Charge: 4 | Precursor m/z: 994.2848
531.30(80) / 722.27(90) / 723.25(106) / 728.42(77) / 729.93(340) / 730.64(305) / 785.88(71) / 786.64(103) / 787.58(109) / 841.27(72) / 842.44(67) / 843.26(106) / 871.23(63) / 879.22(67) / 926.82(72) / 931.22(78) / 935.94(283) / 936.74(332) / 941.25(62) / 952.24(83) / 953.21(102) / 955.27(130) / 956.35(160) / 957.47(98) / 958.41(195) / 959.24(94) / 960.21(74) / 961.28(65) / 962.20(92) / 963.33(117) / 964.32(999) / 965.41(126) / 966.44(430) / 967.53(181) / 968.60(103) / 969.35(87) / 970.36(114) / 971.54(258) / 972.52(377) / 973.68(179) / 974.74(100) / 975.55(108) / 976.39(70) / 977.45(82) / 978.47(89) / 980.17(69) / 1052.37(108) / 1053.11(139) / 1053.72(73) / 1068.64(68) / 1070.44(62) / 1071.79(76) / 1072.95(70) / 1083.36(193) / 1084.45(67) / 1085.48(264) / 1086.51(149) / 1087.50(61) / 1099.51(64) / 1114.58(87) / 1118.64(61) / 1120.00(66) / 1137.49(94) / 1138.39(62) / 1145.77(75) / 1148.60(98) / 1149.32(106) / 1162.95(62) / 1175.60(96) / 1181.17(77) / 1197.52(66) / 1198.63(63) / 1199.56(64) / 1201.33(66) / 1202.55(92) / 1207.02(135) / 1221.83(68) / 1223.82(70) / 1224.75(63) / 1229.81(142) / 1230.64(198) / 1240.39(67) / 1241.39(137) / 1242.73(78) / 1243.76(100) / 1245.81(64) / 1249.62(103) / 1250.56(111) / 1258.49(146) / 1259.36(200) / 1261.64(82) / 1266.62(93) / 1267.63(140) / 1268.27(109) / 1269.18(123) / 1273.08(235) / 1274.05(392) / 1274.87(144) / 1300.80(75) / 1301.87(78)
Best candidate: [+229.1629]-QLQELEDK[+229.1629]QNADISAMQDTINK[+229.1629]LENELR - near certain, 99%
Elemental formula: C160[13C]12H288N43[15N]3O58S; Monoisotopic mass: 3973.1035 Da; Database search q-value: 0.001; Protein match: Neurofilament light polypeptide (Nefl, P08551); Residues: 333-360; Taxon: Mus musculus; Measured neutral mass: 3973.110 Da
Annotation: [(964.32, "y21+++"), (729.93, "y10++"), (1085.48, "b7+"), (1086.51, "b7+ isotope"), (843.26, "b10++"), (1266.62, "y20++"), (1202.55, "y19++"), (531.30, "y4+"), (728.42, "b4+"), (1071.79, "b15++"), (1145.77, "y18++"), (1201.33, "b17++")]

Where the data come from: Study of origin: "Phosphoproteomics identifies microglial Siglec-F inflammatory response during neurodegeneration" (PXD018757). The sample comes from Mus musculus. Sample details: method: TMT labelled, phosphopeptide enrichment, LC-MS/MS. Cleavage enzyme: trypsin. MS/MS fragmentation: CID. Fragment tolerance: 0.5 m/z.